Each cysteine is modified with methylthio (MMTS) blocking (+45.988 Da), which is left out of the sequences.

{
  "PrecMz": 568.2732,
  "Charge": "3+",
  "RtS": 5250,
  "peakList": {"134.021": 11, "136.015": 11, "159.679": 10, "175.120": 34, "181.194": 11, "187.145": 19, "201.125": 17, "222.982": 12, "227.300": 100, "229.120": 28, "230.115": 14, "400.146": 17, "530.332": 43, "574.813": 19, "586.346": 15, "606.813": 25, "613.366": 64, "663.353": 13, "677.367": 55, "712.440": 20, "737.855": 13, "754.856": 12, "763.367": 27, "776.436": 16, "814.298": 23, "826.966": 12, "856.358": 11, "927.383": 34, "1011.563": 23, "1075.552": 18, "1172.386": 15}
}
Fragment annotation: 175.120 y1 +R | 530.332 y4 +ELL | 677.367 y5 +M[Oxidation] | 776.436 y6 +V | 1075.552 y9 +NNA | 606.813 y10++ +H | 663.353 y11++ +I | 737.855 y12++ +C | 229.120 b2 +ID | 927.383 b8 | 613.366 y5-CH4SO | 712.440 y6-CH4SO | 1011.563 y9-CH4SO | 574.813 y10-CH4SO++ | 201.125 a2 | 400.146 CIH internal
Sequences that fit:
1) IDCIHNNAVM[Oxidation]ELLR, 99%
PTMs: oxidation on M10 | Molecular formula: C70H119N21O22S3 | Calculated monoisotopic mass: 1701.8001 Da | Precursor mass error: -1.3 ppm | Share of listed intensity explained: 59% | Bonds covered: 8 of 13 | Source protein: Probable nucleolar protein 5-2 (NOP5-2, Q9MAB3) | Position in protein: 103-116 | Organism: Arabidopsis thaliana | Residues the ladder does not order: I1-D2, N6-A8, E11-L13

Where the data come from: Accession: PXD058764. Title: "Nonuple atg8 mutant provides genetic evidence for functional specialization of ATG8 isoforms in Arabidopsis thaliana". Sample from Arabidopsis thaliana. Conditions of this sample: strain: Col-0; material: seedlings, 7-day-old; extract: streptavidin pull-down of biotinylated proteins, on-bead trypsin digest. Enzyme used for proteolysis: trypsin. Instrument: Orbitrap Exploris 480, HCD.